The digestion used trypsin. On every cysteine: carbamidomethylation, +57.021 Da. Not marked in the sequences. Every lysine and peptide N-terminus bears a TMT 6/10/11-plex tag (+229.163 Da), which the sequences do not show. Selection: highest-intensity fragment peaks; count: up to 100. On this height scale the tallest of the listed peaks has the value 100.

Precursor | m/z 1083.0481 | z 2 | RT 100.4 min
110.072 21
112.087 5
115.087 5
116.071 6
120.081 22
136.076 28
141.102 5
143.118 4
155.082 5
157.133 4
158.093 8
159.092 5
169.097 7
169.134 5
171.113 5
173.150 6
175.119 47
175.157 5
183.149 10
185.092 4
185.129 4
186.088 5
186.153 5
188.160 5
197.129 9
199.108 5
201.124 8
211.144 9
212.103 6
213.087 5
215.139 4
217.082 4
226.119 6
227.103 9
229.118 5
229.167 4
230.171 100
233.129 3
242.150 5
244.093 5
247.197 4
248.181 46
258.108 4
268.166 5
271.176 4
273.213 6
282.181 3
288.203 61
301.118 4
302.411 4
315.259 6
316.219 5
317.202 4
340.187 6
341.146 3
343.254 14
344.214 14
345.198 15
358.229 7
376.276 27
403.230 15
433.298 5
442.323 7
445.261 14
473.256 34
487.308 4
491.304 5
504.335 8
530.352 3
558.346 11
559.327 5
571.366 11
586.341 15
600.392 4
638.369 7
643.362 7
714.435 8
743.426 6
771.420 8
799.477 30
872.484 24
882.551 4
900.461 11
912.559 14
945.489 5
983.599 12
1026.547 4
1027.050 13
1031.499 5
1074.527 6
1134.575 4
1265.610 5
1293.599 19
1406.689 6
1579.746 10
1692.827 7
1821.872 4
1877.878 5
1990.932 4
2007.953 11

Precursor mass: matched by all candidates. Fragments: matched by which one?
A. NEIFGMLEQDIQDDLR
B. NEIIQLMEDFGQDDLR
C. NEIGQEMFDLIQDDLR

NEIGQEMFDLIQDDLR (C).

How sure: firm, 99%
Peak annotations: imm. R-NH3 (112.087); imm. F (120.081); y1-NH3 (158.093); y1 (175.119); tag ion (230.171); y2-NH3 (271.176); y2 (288.203); a1 (316.219); b1 (344.214); y3 (403.230); a2 (445.261); b2 (473.256); a3 (558.346); b3 (586.341); b4 (643.362); a5 (743.426); b5 (771.420); y7 (872.484); b6 (900.461); b7 (1031.499); precursor-NH3²⁺ (1074.527); y9 (1134.575); y10 (1265.610); b9 (1293.599); b10 (1406.689); y13 (1579.746); y14 (1692.827); y15 (1821.872); b14 (1877.878)